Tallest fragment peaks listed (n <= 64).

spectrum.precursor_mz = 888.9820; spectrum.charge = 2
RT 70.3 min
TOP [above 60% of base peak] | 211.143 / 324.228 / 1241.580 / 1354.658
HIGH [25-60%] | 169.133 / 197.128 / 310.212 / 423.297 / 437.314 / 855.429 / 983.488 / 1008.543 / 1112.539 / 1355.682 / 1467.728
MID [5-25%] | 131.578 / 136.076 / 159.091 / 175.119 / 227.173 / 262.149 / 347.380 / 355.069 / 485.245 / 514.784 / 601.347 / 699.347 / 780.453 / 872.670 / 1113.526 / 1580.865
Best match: VPLLLEEQGVVDYFR [near certain, 99%]
Theoretical neutral mass: 1775.9458 Da | Bonds covered: 10 of 14 | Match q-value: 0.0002 | Order taken from the database: V1-P2, G9-V10, V11-D12, Y13-F14
Identified fragments: 136.076 immonium Y | 169.133 a2+ | 175.119 y1+ | 197.128 b2+ | 211.143 int. PL | 227.173 int. LL | 310.212 b3+ | 324.228 int. PLL | 423.297 b4+ | 437.314 int. PLLL | 485.245 y3+ | 699.347 y5+ | 855.429 y7+ | 983.488 y8+ | 1112.539 y9+ | 1241.580 y10+ | 1354.658 y11+ | 1467.728 y12+

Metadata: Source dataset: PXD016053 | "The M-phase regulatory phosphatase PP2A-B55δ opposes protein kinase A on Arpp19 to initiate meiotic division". The sample derives from Xenopus laevis. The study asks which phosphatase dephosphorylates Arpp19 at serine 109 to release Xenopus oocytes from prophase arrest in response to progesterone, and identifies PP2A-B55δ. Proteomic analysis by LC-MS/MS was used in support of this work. Digest: trypsin. The data come from Q Exactive Plus.